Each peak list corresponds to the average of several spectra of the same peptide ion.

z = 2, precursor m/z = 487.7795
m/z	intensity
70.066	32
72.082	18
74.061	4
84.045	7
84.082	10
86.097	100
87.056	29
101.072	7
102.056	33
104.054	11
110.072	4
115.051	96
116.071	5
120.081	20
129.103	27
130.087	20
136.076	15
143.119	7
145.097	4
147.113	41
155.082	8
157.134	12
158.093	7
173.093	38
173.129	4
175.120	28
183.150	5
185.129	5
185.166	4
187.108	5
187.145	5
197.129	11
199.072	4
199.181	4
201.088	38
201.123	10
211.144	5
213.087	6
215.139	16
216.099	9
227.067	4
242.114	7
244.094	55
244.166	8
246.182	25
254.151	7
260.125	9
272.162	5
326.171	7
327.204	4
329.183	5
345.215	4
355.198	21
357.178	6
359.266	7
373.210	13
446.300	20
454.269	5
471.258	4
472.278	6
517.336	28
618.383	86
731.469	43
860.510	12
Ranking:
- [Carbamyl]-AEITASLVK, probability 99%
Modified residues: carbamylation on the N-terminus
Calculated mass: 973.5444 Da
Bond coverage: 8 of 8
Species: Escherichia coli
Order not fixed by the main ion series: none
Peak annotations:
  86.097 imm(L/I)
  115.051 b_1
  618.383 y_6
  244.094 b_2
  731.469 y_7
  147.113 y_1
  173.093 internal-TA
  102.056 imm(E)
  87.056 a_1
  517.336 y_5
  129.103 y_1-H2O
  246.182 y_2
  130.087 y_1-NH3
  446.300 y_4
  72.082 imm(V)
  215.139 y_4-NH3²⁺
  373.210 internal-ITAS
  860.510 y_8
  201.123 internal-SL
  84.082 imm(K-NH3)
  260.125 internal-TAS
  216.099 a_2
  155.082 internal-TA-H2O
  359.266 y_3
  254.151 internal-ASL-H2O
  242.114 internal-TAS-H2O
  84.045 imm(E-H2O)
  357.178 b_3
  272.162 internal-ASL
  329.183 a_3
  74.061 imm(T)
  145.097 internal-TA-CO
  173.129 internal-SL-CO

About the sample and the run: Taxonomy: Escherichia coli. Frag. method: HCD.